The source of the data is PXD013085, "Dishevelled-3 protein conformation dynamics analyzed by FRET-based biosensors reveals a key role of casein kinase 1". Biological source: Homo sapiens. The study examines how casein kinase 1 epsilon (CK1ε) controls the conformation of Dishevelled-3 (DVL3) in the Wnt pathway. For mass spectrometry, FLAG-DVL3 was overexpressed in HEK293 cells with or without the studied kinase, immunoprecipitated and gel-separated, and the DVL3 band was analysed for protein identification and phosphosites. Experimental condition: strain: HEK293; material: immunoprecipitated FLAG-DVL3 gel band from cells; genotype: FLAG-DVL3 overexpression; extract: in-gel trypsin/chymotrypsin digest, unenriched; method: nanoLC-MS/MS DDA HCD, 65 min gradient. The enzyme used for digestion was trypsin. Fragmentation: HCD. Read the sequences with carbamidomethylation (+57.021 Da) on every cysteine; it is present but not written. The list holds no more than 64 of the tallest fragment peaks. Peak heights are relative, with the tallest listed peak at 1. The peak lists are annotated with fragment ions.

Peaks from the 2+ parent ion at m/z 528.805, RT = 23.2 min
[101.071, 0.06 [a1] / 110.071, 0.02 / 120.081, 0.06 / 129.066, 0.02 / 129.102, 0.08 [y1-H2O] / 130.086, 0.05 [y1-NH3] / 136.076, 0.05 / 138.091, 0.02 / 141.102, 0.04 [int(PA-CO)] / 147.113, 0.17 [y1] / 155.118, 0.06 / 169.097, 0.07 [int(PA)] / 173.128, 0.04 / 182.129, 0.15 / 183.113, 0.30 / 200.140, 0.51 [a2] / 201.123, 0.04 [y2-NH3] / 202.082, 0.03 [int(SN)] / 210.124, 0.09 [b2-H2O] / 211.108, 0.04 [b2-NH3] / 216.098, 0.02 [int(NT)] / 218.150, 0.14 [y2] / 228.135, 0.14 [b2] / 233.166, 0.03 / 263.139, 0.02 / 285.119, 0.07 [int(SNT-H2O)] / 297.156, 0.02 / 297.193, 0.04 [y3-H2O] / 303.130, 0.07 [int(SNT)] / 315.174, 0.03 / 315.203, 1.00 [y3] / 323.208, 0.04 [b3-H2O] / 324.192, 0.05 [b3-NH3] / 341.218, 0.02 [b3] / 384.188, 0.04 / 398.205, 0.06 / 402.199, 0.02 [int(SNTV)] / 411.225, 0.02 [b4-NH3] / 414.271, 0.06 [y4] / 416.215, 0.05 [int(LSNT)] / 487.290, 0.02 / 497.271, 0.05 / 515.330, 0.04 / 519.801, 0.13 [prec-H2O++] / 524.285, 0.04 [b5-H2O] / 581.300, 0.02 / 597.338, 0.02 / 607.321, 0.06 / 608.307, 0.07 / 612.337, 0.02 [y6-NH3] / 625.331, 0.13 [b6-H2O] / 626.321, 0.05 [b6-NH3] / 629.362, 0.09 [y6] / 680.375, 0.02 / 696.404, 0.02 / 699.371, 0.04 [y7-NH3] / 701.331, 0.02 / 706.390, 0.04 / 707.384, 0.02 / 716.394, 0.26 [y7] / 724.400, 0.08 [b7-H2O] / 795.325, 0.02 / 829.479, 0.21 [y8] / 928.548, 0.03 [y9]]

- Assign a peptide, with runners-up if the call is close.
  QVLSNTVPAK (confidence 0.99)

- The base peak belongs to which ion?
  The peak at m/z 315.203 belongs to y3, i.e. the last 3 residues (PAK), charge 1+.

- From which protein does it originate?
  Kappa-casein (CSN3, P02668, Bos taurus), residues 98 to 107.

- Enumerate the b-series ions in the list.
  b2 and b3.